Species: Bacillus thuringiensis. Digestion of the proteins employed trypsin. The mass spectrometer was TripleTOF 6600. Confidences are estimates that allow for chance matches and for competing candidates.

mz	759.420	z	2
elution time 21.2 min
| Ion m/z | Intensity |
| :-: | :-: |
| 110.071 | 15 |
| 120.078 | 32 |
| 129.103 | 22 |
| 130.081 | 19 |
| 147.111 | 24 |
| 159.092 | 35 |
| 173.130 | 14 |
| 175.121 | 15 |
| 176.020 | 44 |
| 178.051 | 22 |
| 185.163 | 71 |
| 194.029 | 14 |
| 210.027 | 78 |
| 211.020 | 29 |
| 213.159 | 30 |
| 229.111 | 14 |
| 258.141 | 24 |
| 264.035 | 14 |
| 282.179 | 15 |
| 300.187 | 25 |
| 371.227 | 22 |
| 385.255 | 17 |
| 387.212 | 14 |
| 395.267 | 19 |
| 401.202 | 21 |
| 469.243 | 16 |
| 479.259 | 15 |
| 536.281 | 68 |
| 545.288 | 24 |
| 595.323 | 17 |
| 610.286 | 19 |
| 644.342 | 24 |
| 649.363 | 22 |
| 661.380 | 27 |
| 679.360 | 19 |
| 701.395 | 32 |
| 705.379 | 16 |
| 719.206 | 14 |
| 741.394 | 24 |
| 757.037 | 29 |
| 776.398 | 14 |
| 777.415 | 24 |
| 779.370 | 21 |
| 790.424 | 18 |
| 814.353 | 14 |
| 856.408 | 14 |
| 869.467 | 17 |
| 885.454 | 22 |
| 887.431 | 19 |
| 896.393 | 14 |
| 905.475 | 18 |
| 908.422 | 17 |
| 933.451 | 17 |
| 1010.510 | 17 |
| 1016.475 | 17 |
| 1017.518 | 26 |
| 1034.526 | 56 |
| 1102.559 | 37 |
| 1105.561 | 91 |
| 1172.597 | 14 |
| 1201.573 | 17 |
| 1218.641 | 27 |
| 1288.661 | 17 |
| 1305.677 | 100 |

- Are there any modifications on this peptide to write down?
  No, there is none to report.

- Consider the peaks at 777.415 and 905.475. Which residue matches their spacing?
  Peak-to-peak difference 128.060; matches glutamine (Q), residue mass 128.059.

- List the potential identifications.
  {"LVSLAEQQLGGFQK": "99%"}

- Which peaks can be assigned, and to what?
  immonium F 120.078; y1-H2O 129.103; y1 147.111; a2 185.163; b2 213.159; y2-NH3 258.141; b3-H2O 282.179; b3 300.187; internal-VSLA 371.227; b4-H2O 395.267; internal-SLAE 401.202; y4 479.259; y5 536.281; y12-H2O++ 644.342; y6 649.363; y7 777.415; b8 869.467; y8 905.475; y9 1034.526; y10 1105.561; y11 1218.641; y12-NH3 1288.661; y12 1305.677

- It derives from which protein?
  Alpha/beta-type small acid-soluble spore protein (sasP3_2, A0A9X7GKA3), residues 52 to 65; number of other genes with the same peptide: 1.

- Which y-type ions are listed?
  y1, y4, y5, y6, y7, y8, y9, y10, y11 and y12.